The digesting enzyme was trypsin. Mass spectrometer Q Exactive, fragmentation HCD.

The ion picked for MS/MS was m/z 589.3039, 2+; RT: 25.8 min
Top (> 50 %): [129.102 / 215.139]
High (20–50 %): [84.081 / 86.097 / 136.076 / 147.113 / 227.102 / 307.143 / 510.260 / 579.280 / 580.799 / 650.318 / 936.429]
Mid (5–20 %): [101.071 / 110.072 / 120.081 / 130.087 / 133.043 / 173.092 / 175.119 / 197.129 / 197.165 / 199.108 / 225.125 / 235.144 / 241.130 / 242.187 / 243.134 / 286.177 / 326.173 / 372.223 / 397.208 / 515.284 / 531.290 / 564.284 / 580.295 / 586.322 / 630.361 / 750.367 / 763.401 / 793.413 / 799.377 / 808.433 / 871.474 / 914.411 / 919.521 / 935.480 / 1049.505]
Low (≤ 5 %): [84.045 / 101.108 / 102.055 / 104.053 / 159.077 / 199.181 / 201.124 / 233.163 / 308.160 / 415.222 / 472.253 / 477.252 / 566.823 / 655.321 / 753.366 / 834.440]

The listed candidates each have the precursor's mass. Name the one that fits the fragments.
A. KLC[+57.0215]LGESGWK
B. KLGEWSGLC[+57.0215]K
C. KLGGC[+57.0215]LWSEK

B.

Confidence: firm, 99%
Identified fragments: y1 (147.113), y2 (307.143), y4 (477.252), y5 (564.284), y6 (750.367), y8 (936.429), y9 (1049.505), b2 (242.187), b8 (871.474), y1-H2O (129.102), y1-NH3 (130.087), a1 (101.108), prec-H2O^2+ (580.295), prec-NH3^2+ (580.799), E-H2O immonium (84.045), K-NH3 immonium (84.081), L/I immonium (86.097), E immonium (102.055), C(cam) immonium (133.043)